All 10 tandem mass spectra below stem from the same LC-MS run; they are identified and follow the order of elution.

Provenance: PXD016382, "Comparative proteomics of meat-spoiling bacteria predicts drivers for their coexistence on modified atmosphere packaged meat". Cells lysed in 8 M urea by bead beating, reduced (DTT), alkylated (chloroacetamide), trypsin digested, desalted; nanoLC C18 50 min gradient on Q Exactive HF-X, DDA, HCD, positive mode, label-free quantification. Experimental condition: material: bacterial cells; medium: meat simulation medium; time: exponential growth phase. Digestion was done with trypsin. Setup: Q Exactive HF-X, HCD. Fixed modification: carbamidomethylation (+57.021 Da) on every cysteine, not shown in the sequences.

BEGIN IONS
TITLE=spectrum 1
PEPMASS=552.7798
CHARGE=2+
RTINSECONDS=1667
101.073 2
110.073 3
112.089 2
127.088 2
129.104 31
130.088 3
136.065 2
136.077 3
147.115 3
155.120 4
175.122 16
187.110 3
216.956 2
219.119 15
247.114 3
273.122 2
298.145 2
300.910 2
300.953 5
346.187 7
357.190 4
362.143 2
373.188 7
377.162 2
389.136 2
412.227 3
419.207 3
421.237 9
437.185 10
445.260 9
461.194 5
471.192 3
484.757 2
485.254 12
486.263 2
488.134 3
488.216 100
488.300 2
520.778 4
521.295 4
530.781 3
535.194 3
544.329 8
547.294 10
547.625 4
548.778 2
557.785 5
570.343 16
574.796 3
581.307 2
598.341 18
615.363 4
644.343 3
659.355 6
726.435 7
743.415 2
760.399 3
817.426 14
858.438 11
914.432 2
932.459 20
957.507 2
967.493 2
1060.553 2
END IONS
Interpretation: M[Oxidation]VDVNTQGPK
Certainty: high
Modified residues: oxidation on M1
Calculated mass: 1103.5281 Da
Protein: Protein translocase subunit SecA (secA, A0A2R7ZY25)
Fragment assignments:
m/z 101.073: Q immonium
m/z 129.104: y1-H2O
m/z 130.088: y1-NH3
m/z 147.115: y1
m/z 219.119: a2
m/z 247.114: b2
m/z 298.145: b3-CH4SO
m/z 362.143: b3
m/z 412.227: y4-NH3
m/z 520.778: prec-CH4SO^2
m/z 644.343: y6
m/z 743.415: y7
m/z 858.438: y8
m/z 957.507: y9

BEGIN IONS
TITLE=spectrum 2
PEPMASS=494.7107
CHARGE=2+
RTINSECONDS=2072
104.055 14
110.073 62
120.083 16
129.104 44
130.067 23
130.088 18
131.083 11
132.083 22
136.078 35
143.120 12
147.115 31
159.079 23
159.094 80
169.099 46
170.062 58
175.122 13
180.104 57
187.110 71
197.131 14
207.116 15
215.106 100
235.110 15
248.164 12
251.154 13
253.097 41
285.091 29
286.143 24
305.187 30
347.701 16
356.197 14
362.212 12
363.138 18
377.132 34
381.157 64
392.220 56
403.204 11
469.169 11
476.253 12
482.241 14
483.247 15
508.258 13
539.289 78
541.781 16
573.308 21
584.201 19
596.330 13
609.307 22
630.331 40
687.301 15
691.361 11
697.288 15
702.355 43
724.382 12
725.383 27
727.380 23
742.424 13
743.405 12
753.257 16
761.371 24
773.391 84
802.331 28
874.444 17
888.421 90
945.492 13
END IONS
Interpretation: WDDTDHLS
Certainty: high
Modified residues: none
Calculated mass: 987.3934 Da
Fragment assignments:
m/z 110.073: H immonium
m/z 159.094: W immonium
m/z 356.197: y3
m/z 687.301: y6
m/z 802.331: y7

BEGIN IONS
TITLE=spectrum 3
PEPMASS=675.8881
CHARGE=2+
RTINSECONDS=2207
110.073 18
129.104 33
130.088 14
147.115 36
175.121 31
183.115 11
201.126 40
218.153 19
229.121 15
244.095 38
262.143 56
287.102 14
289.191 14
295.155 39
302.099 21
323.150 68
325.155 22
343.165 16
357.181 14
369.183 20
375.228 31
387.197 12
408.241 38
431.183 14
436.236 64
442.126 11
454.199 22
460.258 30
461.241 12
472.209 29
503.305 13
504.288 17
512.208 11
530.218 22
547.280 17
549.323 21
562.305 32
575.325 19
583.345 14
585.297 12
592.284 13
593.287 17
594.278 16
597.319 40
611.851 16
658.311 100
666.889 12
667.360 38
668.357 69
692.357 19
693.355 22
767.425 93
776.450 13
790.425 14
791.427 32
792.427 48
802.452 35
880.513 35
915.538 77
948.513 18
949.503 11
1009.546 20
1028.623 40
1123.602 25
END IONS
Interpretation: GAGHIINIASQAAK
Certainty: very high
Modified residues: none
Calculated mass: 1349.7415 Da
Fragment assignments:
m/z 110.073: H immonium
m/z 129.104: y1-H2O
m/z 130.088: y1-NH3
m/z 147.115: y1
m/z 201.126: y2-NH3
m/z 218.153: y2
m/z 289.191: y3
m/z 295.155: a4
m/z 323.150: b4
m/z 408.241: a5
m/z 436.236: b5
m/z 504.288: y5
m/z 549.323: b6
m/z 575.325: y6
m/z 583.345: y11^2
m/z 611.851: y12^2
m/z 776.450: b8
m/z 802.452: y8
m/z 915.538: y9
m/z 1028.623: y10
Probably mixed in: EVNEIVAHGIDR, 2+, precursor 676.36. Ions: y1 175.121, b2 229.121, b3 343.165, y4 460.258, b4 472.209, b5 585.297, y5 597.319, y6 668.357, y7 767.425, y8 880.513, y10 1123.602

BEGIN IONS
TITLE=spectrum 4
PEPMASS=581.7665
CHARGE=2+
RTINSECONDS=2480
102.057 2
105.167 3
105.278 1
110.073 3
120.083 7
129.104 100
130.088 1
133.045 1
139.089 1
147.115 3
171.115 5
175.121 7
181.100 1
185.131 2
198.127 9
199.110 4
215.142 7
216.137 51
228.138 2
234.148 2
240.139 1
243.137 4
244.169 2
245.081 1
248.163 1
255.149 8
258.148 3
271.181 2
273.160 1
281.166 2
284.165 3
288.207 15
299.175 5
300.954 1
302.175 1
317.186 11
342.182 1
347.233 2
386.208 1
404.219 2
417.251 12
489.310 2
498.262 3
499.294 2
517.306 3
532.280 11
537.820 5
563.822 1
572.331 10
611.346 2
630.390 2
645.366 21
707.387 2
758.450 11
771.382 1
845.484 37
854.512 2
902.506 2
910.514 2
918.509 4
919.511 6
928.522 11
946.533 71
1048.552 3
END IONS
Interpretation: EDFCISYTK
Certainty: high
Modified residues: only the fixed ones
Calculated mass: 1161.5012 Da
Protein: PadR family transcriptional regulator (CKN69_12815, A0A2R8A292)
Fragment assignments:
m/z 102.057: a1
m/z 120.083: F immonium
m/z 129.104: y1-H2O
m/z 130.088: y1-NH3
m/z 133.045: C(cam) immonium
m/z 147.115: y1
m/z 245.081: b2
m/z 248.163: y2
m/z 498.262: y4
m/z 611.346: y5
m/z 771.382: y6
Probably mixed in: SKTSLIDELR, 2+, precursor 581.34. Ions: y1 175.121, b2 216.137, y2 288.207, b3 317.186, b4 404.219, y3 417.251, b5 517.306, y4 532.280, b6 630.390, y5 645.366, y6 758.450, y7 845.484, y8 946.533

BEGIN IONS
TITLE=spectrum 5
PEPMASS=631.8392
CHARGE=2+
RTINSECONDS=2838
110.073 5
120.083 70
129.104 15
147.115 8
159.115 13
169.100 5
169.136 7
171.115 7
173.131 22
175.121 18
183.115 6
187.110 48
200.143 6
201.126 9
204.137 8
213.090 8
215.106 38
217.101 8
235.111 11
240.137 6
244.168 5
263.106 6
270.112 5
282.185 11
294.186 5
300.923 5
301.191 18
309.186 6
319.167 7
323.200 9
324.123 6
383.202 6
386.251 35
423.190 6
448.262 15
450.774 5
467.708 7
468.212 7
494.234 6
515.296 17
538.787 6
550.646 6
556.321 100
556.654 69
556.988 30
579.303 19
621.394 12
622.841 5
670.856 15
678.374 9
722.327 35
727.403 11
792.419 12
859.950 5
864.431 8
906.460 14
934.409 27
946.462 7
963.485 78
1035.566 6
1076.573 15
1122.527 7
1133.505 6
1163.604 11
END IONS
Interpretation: VSIGNNVMFGPK
Certainty: very high
Modified residues: none
Calculated mass: 1261.6489 Da
Protein: Acetyltransferase (MX635_07120, A0AAW8R914)
Fragment assignments:
m/z 120.083: F immonium
m/z 129.104: y1-H2O
m/z 147.115: y1
m/z 159.115: a2
m/z 169.100: b2-H2O
m/z 187.110: b2
m/z 244.168: y2
m/z 282.185: b3-H2O
m/z 301.191: y3
m/z 448.262: y4
m/z 538.787: y10^2
m/z 579.303: y5
m/z 622.841: prec-H2O^2
m/z 678.374: y6
m/z 792.419: y7
m/z 906.460: y8
m/z 946.462: y9-NH3
m/z 963.485: y9
m/z 1076.573: y10
m/z 1163.604: y11

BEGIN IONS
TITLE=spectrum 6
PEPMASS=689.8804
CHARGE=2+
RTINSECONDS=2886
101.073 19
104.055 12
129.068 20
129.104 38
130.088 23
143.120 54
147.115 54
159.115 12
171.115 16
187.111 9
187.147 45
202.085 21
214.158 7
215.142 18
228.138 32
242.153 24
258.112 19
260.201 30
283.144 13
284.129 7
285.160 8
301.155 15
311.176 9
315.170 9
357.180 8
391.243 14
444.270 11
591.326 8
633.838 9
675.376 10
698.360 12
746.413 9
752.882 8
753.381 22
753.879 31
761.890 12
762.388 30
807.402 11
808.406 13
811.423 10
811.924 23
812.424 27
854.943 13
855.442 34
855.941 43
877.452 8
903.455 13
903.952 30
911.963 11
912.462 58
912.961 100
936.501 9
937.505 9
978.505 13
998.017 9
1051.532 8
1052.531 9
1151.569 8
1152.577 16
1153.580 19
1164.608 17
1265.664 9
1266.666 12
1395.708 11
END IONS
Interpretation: TISVTMAGIEGTAK
Certainty: high
Modified residues: none
Calculated mass: 1377.7174 Da
Protein: Phosphoglucomutase (MX635_08210, A0AAW8R9P1)
Fragment assignments:
m/z 104.055: M immonium
m/z 129.104: y1-H2O
m/z 130.088: y1-NH3
m/z 147.115: y1
m/z 187.147: a2
m/z 215.142: b2
m/z 675.376: y7
m/z 746.413: y8
m/z 877.452: y9
m/z 978.505: y10
m/z 1164.608: y12
Probably mixed in: AGINSVQELTDKSEAEMIK, 3+, precursor 688.36. Ions: b2 129.068, b3 242.153, y2 260.201, y3 391.243, y5 591.326, y7 807.402, y10 1151.569

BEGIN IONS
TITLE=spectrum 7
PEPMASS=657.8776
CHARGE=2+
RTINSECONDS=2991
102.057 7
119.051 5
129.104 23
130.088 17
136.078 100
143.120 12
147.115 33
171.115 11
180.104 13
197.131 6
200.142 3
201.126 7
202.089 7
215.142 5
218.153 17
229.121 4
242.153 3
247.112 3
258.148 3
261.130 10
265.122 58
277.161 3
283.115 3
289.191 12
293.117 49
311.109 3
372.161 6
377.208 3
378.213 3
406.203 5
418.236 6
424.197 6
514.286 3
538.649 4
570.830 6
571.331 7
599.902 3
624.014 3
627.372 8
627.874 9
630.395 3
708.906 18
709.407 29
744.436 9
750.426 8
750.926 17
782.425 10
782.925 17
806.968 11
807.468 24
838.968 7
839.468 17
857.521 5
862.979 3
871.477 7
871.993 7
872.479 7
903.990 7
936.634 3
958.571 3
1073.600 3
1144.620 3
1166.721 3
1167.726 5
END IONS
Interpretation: GLADTINGAEIIK
Certainty: high
Modified residues: none
Calculated mass: 1313.7191 Da
Protein: Pyrrolidone-carboxylate peptidase (pcp, A0AAW8RAI6)
Fragment assignments:
m/z 102.057: E immonium
m/z 129.104: y1-H2O
m/z 130.088: y1-NH3
m/z 143.120: a2
m/z 147.115: y1
m/z 171.115: b2
m/z 242.153: b3
m/z 630.395: y6
m/z 744.436: y7
m/z 857.521: y8
m/z 958.571: y9
m/z 1073.600: y10

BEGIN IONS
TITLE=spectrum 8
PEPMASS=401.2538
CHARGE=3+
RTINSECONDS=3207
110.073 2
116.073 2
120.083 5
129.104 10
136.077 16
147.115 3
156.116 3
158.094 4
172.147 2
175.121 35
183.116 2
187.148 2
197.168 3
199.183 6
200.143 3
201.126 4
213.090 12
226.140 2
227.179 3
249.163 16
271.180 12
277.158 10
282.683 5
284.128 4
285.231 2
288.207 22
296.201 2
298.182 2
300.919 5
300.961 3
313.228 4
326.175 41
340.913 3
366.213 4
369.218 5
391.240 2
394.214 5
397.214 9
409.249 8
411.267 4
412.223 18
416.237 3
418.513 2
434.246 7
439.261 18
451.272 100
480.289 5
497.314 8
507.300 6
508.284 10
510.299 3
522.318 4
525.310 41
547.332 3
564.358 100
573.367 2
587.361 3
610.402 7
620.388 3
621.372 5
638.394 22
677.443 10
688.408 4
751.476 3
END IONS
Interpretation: KAPDLLIYLR
Certainty: very high
Modified residues: none
Calculated mass: 1200.7230 Da
Fragment assignments:
m/z 136.077: Y immonium
m/z 158.094: y1-NH3
m/z 172.147: a2
m/z 175.121: y1
m/z 183.116: b2-NH3
m/z 199.183: int(LL-CO)
m/z 200.143: b2
m/z 213.090: int(PD)
m/z 226.140: y3^2
m/z 227.179: int(LL)
m/z 249.163: int(IY-CO)
m/z 271.180: y2-NH3
m/z 277.158: int(IY)
m/z 282.683: y4^2
m/z 284.128: int(APD)
m/z 288.207: y2
m/z 326.175: int(PDL)
m/z 394.214: b4-H2O
m/z 397.214: int(APDL)
m/z 412.223: b4
m/z 434.246: y3-NH3
m/z 439.261: int(PDLL)
m/z 451.272: y3
m/z 497.314: a5
m/z 507.300: b5-H2O
m/z 508.284: b5-NH3
m/z 525.310: b5
m/z 547.332: y4-NH3
m/z 564.358: y4
m/z 610.402: a6
m/z 620.388: b6-H2O
m/z 621.372: b6-NH3
m/z 638.394: b6
m/z 677.443: y5
m/z 751.476: b7

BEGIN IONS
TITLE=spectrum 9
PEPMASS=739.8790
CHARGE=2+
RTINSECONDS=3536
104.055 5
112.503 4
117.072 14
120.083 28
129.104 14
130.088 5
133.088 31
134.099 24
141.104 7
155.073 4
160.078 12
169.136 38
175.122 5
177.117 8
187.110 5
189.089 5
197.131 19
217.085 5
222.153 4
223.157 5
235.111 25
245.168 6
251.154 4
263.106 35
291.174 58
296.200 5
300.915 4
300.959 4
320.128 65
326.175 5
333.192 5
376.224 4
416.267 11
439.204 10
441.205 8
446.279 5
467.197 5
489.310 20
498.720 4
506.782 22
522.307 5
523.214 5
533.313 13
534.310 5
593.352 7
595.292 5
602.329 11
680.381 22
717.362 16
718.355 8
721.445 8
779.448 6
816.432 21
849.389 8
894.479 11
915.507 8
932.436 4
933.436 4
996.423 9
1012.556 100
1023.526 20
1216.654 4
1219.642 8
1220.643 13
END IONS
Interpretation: DFGFPVVDADLGAR
Certainty: very high
Modified residues: none
Calculated mass: 1477.7201 Da
Protein: Dephospho-CoA kinase (coaE, A0AAW8R8W3)
Fragment assignments:
m/z 120.083: F immonium
m/z 169.136: int(PV-CO)
m/z 175.122: y1
m/z 197.131: int(PV)
m/z 235.111: a2
m/z 263.106: b2
m/z 296.200: int(PVV)
m/z 320.128: b3
m/z 416.267: y4
m/z 439.204: a4
m/z 467.197: b4
m/z 506.782: y10^2
m/z 602.329: y6
m/z 717.362: y7
m/z 816.432: y8
m/z 915.507: y9
m/z 1012.556: y10
m/z 1216.654: y12

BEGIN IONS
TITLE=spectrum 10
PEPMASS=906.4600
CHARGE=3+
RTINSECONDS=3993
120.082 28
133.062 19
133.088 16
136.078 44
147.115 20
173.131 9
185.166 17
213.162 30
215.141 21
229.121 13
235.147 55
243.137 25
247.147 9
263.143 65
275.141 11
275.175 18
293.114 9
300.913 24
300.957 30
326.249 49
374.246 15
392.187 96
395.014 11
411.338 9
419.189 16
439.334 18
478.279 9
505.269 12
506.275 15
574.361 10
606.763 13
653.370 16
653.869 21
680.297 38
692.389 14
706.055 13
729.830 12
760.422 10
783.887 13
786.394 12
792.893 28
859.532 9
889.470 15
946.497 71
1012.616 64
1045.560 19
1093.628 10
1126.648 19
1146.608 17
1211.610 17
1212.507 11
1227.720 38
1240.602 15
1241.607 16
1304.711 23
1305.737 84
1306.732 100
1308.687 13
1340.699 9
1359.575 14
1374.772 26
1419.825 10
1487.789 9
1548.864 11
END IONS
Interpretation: ESEMVHCPIEFVITVGEESGLVGAK
Certainty: high
Modified residues: only the fixed ones
Calculated mass: 2716.3088 Da
Fragment assignments:
m/z 120.082: F immonium
m/z 147.115: y1
m/z 275.175: y3
m/z 374.246: y4
m/z 606.763: b10^2
m/z 680.297: b11^2
m/z 729.830: b12^2
m/z 760.422: y8
m/z 889.470: y9
m/z 946.497: y10
m/z 1045.560: y11
m/z 1146.608: y12
m/z 1212.507: b10
m/z 1241.607: b23-H2O^2
m/z 1359.575: b11
Probably mixed in: VILLFTNPIEVSQIVK, 2+, precursor 907.06. Ions: b2 213.162, b3 326.249, b4 439.334, y5 574.361, y9 1012.616, y12 1374.772